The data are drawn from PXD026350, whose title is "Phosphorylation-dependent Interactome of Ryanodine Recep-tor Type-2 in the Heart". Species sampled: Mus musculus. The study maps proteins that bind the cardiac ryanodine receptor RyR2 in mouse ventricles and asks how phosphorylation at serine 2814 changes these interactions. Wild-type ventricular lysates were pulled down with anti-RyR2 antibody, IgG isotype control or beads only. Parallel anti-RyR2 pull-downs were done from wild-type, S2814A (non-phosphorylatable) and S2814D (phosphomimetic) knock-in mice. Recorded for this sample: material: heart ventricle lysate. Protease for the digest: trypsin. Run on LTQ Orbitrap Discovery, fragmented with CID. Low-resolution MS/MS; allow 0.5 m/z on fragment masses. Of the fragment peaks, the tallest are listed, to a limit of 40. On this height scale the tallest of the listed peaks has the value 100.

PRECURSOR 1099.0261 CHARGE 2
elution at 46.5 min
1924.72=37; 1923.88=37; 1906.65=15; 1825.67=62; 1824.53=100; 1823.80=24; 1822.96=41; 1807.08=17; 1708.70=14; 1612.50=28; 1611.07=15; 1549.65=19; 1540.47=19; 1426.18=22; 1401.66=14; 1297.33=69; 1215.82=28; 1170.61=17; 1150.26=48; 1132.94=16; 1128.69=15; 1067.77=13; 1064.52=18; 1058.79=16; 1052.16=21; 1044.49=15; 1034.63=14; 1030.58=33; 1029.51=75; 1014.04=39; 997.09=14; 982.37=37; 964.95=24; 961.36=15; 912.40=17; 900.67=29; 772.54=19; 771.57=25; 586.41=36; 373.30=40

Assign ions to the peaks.
373.30 is y3, 586.41 is y5, 771.57 is y7, 900.67 is y8, 1029.51 is y9, 1128.69 is y10, 1215.82 is y11, 1401.66 is y13, 1822.96 is y16, 912.40 is y16++, 961.36 is y17++, 997.09 is y18++, 982.37 is b8, 1297.33 is b11, 1540.47 is b13, 1824.53 is b16, 1923.88 is b17, 1708.70 is b15-NH3, 1906.65 is b17-NH3, 1030.58 is y9 isotope, 1823.80 is y16 isotope, 1825.67 is b16 isotope, 1924.72 is b17 isotope

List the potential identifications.
(cam)-FAVFC(cam)NGESVEENANVVVR
Estimated confidence: 0.90

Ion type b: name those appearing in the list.
b8, b11, b13, b16 and b17.

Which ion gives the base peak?
It is b16 at m/z 1824.53: the first 16 residues (FAVFCNGESVEENANV), charge 1+.

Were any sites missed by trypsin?
None were missed.

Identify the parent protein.
Ryanodine receptor 2 (Ryr2, E9Q401), residues 2303 to 2321.